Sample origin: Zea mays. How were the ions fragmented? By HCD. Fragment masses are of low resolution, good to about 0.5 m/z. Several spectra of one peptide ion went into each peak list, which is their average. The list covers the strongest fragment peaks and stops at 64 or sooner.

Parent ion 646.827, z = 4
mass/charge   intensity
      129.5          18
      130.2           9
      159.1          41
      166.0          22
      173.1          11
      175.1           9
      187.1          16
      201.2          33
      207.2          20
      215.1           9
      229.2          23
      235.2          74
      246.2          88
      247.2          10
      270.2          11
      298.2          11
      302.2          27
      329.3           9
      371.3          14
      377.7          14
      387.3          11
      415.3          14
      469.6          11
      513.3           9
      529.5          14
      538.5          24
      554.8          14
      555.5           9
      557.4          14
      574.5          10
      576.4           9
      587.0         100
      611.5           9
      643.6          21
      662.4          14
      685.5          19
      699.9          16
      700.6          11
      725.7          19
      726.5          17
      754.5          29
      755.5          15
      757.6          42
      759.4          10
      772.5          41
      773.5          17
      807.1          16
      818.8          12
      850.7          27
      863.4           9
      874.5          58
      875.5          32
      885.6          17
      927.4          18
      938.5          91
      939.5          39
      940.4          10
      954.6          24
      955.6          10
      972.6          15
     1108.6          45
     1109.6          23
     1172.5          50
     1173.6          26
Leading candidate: KLEWQSLSVDLLPHPDM[+15.9949]FADAR
Certainty: 99%
Modified residues: oxidation on M17
Matched intensity: 55%
Stretches of unproven order: K1-E3, P13-H14, P15-D20
Fragment ions:
159.1 immonium W
175.1 y1+
229.2 y2-NH3+
246.2 y2+
371.3 b3+
415.3 y4-NH3+
538.5 y9++ or y14+++
557.4 b4+
587.0 y10++
643.6 y11++
685.5 b5+
699.9 y12++
754.5 b6-H2O+
757.6 y13++
772.5 b6+
773.5 b6+ isotope
807.1 y14++
850.7 y15++
885.6 b7+
938.5 y8+
939.5 y8+ isotope
954.6 b8-H2O+
955.6 b8-H2O+ isotope
972.6 b8+
1172.5 y10+
1173.6 y10+ isotope